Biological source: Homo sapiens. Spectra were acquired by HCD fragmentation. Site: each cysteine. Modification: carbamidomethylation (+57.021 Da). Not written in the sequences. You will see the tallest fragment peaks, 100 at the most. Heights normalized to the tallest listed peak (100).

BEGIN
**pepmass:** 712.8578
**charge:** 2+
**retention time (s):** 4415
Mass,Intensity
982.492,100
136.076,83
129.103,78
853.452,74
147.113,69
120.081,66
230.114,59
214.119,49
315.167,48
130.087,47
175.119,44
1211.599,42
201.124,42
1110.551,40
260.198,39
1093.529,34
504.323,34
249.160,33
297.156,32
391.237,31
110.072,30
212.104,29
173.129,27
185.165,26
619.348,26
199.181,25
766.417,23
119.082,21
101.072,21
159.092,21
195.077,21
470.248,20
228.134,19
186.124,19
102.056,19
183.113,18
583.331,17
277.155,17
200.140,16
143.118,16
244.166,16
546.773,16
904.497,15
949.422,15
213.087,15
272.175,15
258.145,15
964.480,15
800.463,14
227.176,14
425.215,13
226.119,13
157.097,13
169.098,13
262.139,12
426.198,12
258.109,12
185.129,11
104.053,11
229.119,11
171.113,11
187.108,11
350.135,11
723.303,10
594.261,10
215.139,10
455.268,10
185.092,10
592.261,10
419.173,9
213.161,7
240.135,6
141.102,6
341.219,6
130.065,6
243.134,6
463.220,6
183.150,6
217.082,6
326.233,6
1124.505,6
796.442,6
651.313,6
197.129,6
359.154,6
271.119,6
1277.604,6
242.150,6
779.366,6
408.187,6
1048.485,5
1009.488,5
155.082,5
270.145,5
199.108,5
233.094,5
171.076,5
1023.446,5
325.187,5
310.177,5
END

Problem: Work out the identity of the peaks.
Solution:
  101.072 Imm-Q
  102.056 Imm-E
  104.053 Imm-M
  120.081 Imm-F
  129.103 y_1-18
  130.087 y_1-17
  147.113 y_1
  157.097 internal GV
  173.129 internal VT-28
  183.113 internal VT-18
  186.124 a_3
  201.124 internal VT
  212.104 internal TQ-18
  214.119 b_3
  217.082 internal ES
  229.119 internal DL
  230.114 internal TQ
  240.135 internal GVT-18
  258.109 internal QE
  258.145 internal GVT
  260.198 y_2
  297.156 b_4-18
  315.167 b_4
  350.135 internal SFD
  359.154 internal TQE
  391.237 y_3
  425.215 b_5-18
  426.198 b_5-17
  463.220 internal SFDL
  504.323 y_4
  546.773 y_9-18(2+)
  619.348 y_5
  766.417 y_6
  853.452 y_7
  964.480 y_8-18
  982.492 y_8
  1093.529 y_9-17
  1110.551 y_9
  1211.599 y_10

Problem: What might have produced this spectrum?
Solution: GGVTQESFDLMIK (confident, 99%)

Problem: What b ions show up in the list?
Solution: b3 and b4.

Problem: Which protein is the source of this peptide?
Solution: Geminin (GMNN, O75496), residues 79 to 91.

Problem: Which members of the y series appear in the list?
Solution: y1, y2, y3, y4, y5, y6, y7, y8, y9 and y10.

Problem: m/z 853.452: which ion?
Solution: m/z 853.452, ion y_7, the last 7 residues (SFDLMIK), charge 1+.